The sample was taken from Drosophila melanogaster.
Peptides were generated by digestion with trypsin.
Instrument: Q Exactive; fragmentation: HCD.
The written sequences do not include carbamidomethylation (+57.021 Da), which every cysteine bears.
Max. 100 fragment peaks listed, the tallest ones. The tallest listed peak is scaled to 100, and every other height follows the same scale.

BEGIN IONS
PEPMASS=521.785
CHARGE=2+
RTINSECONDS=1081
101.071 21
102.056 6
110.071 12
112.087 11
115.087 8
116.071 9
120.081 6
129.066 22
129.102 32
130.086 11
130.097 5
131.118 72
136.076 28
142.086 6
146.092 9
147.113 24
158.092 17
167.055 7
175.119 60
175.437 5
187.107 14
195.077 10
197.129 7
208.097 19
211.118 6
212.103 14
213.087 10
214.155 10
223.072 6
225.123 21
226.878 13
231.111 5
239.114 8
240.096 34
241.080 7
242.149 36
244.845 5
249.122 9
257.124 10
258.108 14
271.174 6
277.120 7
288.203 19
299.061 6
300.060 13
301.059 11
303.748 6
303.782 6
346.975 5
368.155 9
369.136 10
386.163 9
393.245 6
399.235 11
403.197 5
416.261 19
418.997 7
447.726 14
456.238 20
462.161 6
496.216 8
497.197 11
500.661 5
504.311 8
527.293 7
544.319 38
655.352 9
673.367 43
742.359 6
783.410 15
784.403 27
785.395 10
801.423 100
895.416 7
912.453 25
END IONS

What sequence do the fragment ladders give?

The neutral mass of the precursor (m/z 521.785, 2+) is 1041.555 Da.

y fragments, read from the C-terminus, starting with one water and one proton (19.018):
y1 175.119: +156.101 = R
y2 288.203: +113.084 = L/I
y3 416.261: +128.058 = Q
y4 544.319: +128.058 = Q
y5 673.367: +129.048 = E
y6 801.423: +128.056 = Q
Remainder from the last y ion to MH+: 241.14 = perhaps L/I + Q (order unknown)

Partial sequence: [241.14]QEQQLR. L = Leu or Ile.

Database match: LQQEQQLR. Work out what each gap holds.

241.14 Da is LQ, whose residues add up to 241.143.
The peptide's calculated mass is 1041.557 Da.

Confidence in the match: 99%
Peak annotations: 175.119 = y(1) +R; 288.203 = y(2) +L; 416.261 = y(3) +Q; 544.319 = y(4) +Q; 673.367 = y(5) +E; 801.423 = y(6) +Q; 242.149 = b(2) +LQ; 158.092 = y(1)-NH3; 271.174 = y(2)-NH3; 399.235 = y(3)-NH3; 527.293 = y(4)-NH3; 655.352 = y(5)-H2O; 783.410 = y(6)-H2O; 784.403 = y(6)-NH3; 912.453 = y(7)-NH3; 456.238 = y(7)-H2O^2; 225.123 = b(2)-NH3; 214.155 = a(2); 240.096 = QE-H2O internal; 257.124 = QQ internal; 258.108 = QE internal; 101.071 = immonium Q; 102.056 = immonium E; 112.087 = immonium R-NH3